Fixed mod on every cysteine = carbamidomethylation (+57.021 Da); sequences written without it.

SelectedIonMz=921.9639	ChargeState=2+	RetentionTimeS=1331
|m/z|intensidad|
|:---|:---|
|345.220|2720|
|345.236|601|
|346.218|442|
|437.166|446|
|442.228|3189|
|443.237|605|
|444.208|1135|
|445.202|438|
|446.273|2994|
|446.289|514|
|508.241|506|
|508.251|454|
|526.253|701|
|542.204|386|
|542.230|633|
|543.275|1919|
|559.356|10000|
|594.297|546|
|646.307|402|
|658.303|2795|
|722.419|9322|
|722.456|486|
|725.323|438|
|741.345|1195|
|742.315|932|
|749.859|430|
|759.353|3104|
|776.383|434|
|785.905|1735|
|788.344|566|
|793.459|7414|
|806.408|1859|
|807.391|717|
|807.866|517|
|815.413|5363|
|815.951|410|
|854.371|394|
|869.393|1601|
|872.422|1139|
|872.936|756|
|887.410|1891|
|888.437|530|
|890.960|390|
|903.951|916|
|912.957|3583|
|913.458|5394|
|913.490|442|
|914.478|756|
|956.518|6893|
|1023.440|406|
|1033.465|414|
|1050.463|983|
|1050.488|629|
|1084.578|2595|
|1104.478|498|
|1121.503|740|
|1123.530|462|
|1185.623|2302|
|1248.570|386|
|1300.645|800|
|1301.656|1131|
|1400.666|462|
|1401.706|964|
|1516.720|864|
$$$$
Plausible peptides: {"VNLDTDTQYAYLTGIR": "60%", "VNIDTDTQYAYLTGIR": "35%"}
Explained peaks for the first candidate: 559.356: y5, 722.419: y6, 793.459: y7, 956.518: y8, 913.458: prec-NH3++, 815.413: y14++, 912.957: prec-H2O++, 442.228: b4, 759.353: b7, 446.273: y4, 658.303: b6, 345.220: y3, 1084.578: y9, 1185.623: y10, 543.275: b5, 887.410: b8, 806.408: y14-H2O++, 869.393: b8-H2O, 741.345: b7-H2O, 872.422: y15++, 444.208: int. NLDT, 1301.656: y11 isotope, 1050.463: b9, 1401.706: y12, 742.315: b7-NH3, 1516.720: y13, 1300.645: y11, 1121.503: b10, 526.253: b5-NH3, 1104.478: b10-NH3, 749.859: y13-H2O++, 1033.465: b9-NH3

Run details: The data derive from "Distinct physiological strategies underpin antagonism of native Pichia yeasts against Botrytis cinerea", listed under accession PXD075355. The study covers Pichia kudriavzevii and Pichia kluyveri. Conditions of this sample: material: cells from culture; treatment: mono-culture. The protease here was trypsin. Measured on timsTOF Pro.